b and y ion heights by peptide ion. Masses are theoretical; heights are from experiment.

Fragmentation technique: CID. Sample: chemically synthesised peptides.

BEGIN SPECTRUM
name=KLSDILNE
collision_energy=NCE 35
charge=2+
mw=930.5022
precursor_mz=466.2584
M/Z,Int.,ion
148.060,0.14,y1
242.186,0.06,b2
262.103,0.51,y2
329.218,0.07,b3
335.710,0.08,b6++
375.187,0.24,y3
392.732,0.12,b7++
444.245,0.16,b4
488.271,0.05,y4
557.329,0.49,b5
603.298,0.06,y5
670.413,1.00,b6
690.330,0.06,y6
784.456,0.54,b7
803.415,0.02,y7
END SPECTRUM

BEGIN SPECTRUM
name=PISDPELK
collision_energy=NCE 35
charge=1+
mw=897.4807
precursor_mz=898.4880
M/Z,Int.,ion
260.197,0.06,y2
298.176,0.01,b3
389.239,0.01,y3
413.203,0.19,b4
486.292,1.00,y4
601.319,0.04,y5
639.298,0.14,b6
688.351,0.13,y6
752.383,0.34,b7
801.435,0.02,y7
END SPECTRUM

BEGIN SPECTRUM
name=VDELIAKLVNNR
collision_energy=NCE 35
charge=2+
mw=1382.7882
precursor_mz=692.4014
M/Z,Int.,ion
215.103,0.06,b2
289.162,0.02,y2
344.145,0.16,b3
372.230,0.02,y6++
403.205,0.15,y3
407.748,0.05,y7++
457.229,0.23,b4
464.290,0.07,y8++
502.273,0.38,y4
520.832,0.20,y9++
570.313,0.11,b5
585.354,0.77,y10++
605.346,0.02,b11++
615.357,0.68,y5
641.350,0.10,b6
642.867,0.12,y11++
743.452,0.52,y6
769.445,0.03,b7
814.489,1.00,y7
882.529,0.15,b8
927.573,0.34,y8
981.598,0.08,b9
1040.657,0.04,y9
1095.641,0.03,b10
1169.700,0.01,y10
1209.684,0.02,b11
END SPECTRUM

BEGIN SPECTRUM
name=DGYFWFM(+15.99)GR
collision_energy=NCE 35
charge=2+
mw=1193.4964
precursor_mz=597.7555
M/Z,Int.,ion
232.140,0.08,y2
336.119,0.22,b3
356.665,0.01,y5++
379.176,0.19,y3
430.200,0.07,y6++
483.187,0.34,b4
511.731,0.16,y7++
526.244,0.86,y4
540.242,0.03,y8++
669.267,0.36,b5
712.324,1.00,y5
816.335,0.08,b6
859.392,0.69,y6
963.371,0.08,b7
1020.392,0.02,b8
1022.455,0.02,y7
END SPECTRUM

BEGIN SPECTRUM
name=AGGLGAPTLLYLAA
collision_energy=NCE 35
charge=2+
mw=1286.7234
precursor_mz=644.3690
M/Z,Int.,ion
274.176,0.06,y3
356.193,0.37,b5
427.230,0.62,b6
437.239,0.37,y4
524.283,0.06,b7
550.324,0.87,y5
625.330,0.31,b8
663.408,0.06,y6
738.414,0.31,b9
764.455,0.12,y7
851.499,0.50,b10
861.508,1.00,y8
932.545,1.00,y9
1014.562,0.56,b11
1102.651,0.19,y11
1127.646,0.69,b12
END SPECTRUM

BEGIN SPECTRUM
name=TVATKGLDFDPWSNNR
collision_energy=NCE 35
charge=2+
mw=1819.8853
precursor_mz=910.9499
M/Z,Int.,ion
373.208,0.02,b4
403.205,0.01,y3
490.237,0.03,y4
501.303,0.03,b5
558.325,0.03,b6
632.291,0.08,y10++
660.802,0.06,y11++
666.335,0.01,b12++
671.409,0.04,b7
676.316,0.04,y5
709.851,0.02,b13++
724.849,0.07,y12++
766.873,0.04,b14++
773.369,1.00,y6
775.373,0.12,y13++
786.436,0.19,b8
810.892,0.13,y14++
860.426,0.03,y15++
888.396,0.25,y7
933.504,0.02,b9
1035.464,0.23,y8
1048.531,0.72,b10
1145.584,0.02,b11
1150.491,0.15,y9
1263.575,0.06,y10
1320.597,0.32,y11
1331.663,0.02,b12
1448.692,0.03,y12
1549.739,0.01,y13
1646.781,0.02,b15
END SPECTRUM

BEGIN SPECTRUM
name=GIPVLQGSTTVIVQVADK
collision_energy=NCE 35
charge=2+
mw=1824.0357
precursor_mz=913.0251
M/Z,Int.,ion
333.177,0.02,y3
367.234,0.03,b4
432.245,0.02,y4
480.318,0.05,b5
560.304,0.04,y5
608.377,0.04,b6
609.340,0.01,y12++
659.372,0.06,y6
665.398,0.02,b7
729.912,0.03,y14++
752.430,0.03,b8
772.456,0.09,y7
779.446,0.03,y15++
827.972,1.00,y16++
853.478,0.02,b9
871.525,0.04,y8
884.514,0.01,y17++
954.525,0.02,b10
972.572,0.04,y9
1053.594,0.04,b11
1073.620,0.07,y10
1160.652,0.05,y11
1166.678,0.03,b12
1217.674,0.14,y12
1265.746,0.03,b13
1345.732,0.08,y13
1393.805,0.02,b14
1458.816,0.05,y14
1492.873,0.04,b15
1563.911,0.01,b16
END SPECTRUM

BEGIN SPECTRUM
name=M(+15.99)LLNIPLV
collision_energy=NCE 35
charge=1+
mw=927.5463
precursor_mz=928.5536
M/Z,Int.,ion
328.223,0.03,y3
374.211,0.05,b3
441.307,0.02,y4
488.254,0.14,b4
555.350,0.02,y5
601.338,1.00,b5
698.391,0.02,b6
811.475,0.12,b7
END SPECTRUM

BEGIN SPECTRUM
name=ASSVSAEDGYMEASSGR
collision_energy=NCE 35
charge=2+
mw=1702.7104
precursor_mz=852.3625
M/Z,Int.,ion
319.172,0.24,y3
345.177,0.07,b4
406.204,0.36,y4
432.209,0.10,b5
450.698,0.03,y8++
477.242,0.52,y5
479.208,0.08,y9++
503.246,0.08,b6
536.722,0.07,y10++
601.243,0.06,y11++
606.284,0.60,y6
632.289,0.14,b7
636.762,0.06,y12++
680.278,0.42,y13++
729.812,0.36,y14++
737.325,1.00,y7
747.316,0.30,b8
773.328,0.16,y15++
804.337,0.19,b9
816.844,0.67,y16++
900.388,0.34,y8
957.409,0.83,y9
967.400,0.23,b10
1072.436,0.96,y10
1098.441,0.13,b11
1201.479,0.78,y11
1227.483,0.22,b12
1272.516,0.46,y12
1298.521,0.26,b13
1359.548,0.80,y13
1385.553,0.12,b14
1458.617,0.10,y14
1472.585,0.03,b15
1529.606,0.08,b16
1545.649,0.02,y15
END SPECTRUM

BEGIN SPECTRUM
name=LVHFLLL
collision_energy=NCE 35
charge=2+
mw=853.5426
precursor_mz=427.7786
M/Z,Int.,ion
132.102,0.18,y1
245.186,0.15,y2
305.689,0.02,b5++
350.219,0.14,b3
362.231,0.21,b6++
497.287,0.03,b4
505.338,0.02,y4
610.371,0.27,b5
642.397,0.02,y5
723.455,1.00,b6
741.466,0.02,y6
END SPECTRUM

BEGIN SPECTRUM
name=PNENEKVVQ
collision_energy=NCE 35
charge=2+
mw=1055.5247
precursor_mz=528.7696
M/Z,Int.,ion
212.103,0.13,b2
246.145,0.21,y2
301.679,0.02,y5++
341.146,0.14,b3
345.213,0.03,y3
358.701,0.03,y6++
406.201,0.13,b7++
423.222,0.02,y7++
455.188,0.15,b4
455.735,0.50,b8++
473.308,0.42,y4
480.243,0.18,y8++
584.231,0.18,b5
602.351,0.08,y5
712.326,0.15,b6
716.394,0.22,y6
811.394,0.34,b7
845.436,0.29,y7
910.463,1.00,b8
959.479,0.16,y8
END SPECTRUM